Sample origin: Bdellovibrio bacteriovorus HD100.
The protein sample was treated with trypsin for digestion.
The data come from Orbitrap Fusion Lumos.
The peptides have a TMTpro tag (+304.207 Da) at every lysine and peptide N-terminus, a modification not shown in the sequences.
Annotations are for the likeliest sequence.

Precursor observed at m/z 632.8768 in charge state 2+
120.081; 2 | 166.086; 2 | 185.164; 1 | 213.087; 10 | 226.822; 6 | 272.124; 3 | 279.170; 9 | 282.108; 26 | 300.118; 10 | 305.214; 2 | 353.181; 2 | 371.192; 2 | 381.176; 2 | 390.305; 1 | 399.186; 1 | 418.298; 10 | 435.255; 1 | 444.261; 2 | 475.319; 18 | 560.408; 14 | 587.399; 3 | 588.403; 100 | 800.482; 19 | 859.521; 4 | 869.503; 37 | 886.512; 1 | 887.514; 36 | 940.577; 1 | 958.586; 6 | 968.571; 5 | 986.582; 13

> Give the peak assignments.
m/z 166.086: y1
m/z 279.170: y2
m/z 418.298: b1
m/z 475.319: b2
m/z 588.403: b3
m/z 800.482: b5
m/z 887.514: b6
m/z 986.582: b7
m/z 869.503: b6-H2O
m/z 968.571: b7-H2O
m/z 390.305: a1
m/z 560.408: a3
m/z 859.521: a6
m/z 958.586: a7
m/z 213.087: internal PD
m/z 282.108: internal PDS-H2O
m/z 300.118: internal PDS
m/z 399.186: internal PDSV
m/z 120.081: Imm-F
m/z 305.214: cleaved tag

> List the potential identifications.
LGLPDSVIF, probability 0.99